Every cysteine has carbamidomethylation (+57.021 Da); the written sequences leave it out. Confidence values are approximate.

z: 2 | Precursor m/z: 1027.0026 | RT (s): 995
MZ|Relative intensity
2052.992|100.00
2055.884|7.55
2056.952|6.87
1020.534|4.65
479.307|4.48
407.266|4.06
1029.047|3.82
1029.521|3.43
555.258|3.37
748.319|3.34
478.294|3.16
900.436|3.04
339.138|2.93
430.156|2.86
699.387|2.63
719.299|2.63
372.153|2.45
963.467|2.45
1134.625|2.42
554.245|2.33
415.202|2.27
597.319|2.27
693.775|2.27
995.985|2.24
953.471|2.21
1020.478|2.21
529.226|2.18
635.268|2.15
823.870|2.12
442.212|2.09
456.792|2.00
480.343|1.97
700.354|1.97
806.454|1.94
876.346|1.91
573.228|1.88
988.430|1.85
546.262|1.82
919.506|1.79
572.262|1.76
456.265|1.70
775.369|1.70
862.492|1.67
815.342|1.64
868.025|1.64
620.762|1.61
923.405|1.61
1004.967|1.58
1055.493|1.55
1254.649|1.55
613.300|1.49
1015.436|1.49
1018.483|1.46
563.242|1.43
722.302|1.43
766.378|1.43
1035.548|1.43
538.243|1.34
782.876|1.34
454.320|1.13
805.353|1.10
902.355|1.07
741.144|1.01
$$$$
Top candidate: AGQDTVM(ox)GGSITGGNNVAFIK [probable, 90%]
Modified residues: oxidation on M7; Elemental formula: C86H141N25O31S; Precursor error: -1.9 ppm; Matched intensity: 53%; Bonds covered: 8 of 20; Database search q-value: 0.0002; Measured neutral mass: 2051.991 Da; Peptide ends: one end was not made by the enzyme; Stretches of unproven order: A1-D4, T5-V6, G8-I11, G14-V17, F19-K21
What each peak is:
ion	m/z
b(4)	372.153
y(3)	407.266
y(4)	478.294
b(6)	572.262
b(7)	719.299
b(9)-H2O	815.342
y(8)	862.492
b(10)-H2O	902.355
y(9)	919.506
b(11)-H2O	1015.436
precursor-NH3++	1018.483
y(10)	1020.534
precursor	2052.992

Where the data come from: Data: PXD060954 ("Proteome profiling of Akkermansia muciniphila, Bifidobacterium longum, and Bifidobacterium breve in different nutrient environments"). Sample: Akkermansia muciniphila ATCC BAA-835. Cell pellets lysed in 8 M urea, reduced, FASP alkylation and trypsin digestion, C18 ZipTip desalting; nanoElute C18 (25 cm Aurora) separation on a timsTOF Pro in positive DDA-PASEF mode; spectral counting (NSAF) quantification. The sample: strain: ATCC BAA-835; treatment: monoculture; medium: BHI base medium; material: cell pellet; time: 24 h. Proteins were digested with trypsin. Spectra were acquired on timsTOF Pro.